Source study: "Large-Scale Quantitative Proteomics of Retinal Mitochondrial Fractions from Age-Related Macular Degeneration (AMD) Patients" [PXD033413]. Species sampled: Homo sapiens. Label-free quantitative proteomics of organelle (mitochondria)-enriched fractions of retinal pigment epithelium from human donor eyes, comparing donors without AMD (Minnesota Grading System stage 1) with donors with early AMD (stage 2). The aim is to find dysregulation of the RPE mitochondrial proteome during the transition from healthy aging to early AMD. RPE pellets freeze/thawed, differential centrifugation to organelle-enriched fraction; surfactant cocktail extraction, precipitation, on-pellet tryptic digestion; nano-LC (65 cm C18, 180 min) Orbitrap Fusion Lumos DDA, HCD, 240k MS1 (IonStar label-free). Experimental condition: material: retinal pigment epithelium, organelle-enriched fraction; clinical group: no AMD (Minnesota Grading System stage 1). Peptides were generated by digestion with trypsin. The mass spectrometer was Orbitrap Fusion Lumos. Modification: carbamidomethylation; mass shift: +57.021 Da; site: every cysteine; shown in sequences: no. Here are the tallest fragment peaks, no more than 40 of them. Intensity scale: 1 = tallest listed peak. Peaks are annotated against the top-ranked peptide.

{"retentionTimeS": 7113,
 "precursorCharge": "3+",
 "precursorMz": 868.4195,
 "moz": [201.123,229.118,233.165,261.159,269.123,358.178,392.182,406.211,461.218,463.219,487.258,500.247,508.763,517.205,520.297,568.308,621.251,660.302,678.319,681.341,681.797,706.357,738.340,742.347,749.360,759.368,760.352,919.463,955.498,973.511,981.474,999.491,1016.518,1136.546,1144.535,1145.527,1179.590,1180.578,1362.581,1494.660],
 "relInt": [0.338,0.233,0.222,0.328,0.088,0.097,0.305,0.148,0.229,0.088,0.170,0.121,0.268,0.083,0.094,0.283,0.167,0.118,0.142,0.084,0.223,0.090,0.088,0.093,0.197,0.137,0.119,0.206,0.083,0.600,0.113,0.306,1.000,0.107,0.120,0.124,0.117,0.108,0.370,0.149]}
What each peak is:
406.211  y3
749.360  y6
919.463  y8
1016.518  y9
508.763  y9^2
1179.590  y10
229.118  b2
392.182  b3
463.219  b4
999.491  y9-NH3
500.247  y9-NH3^2
660.302  b6-H2O
759.368  b7-H2O
760.352  b7-NH3
201.123  a2
Proposed peptide: DLYANTVLSGGTTMYPGIADR(+0.98)MQK, 40%; none of these, 60%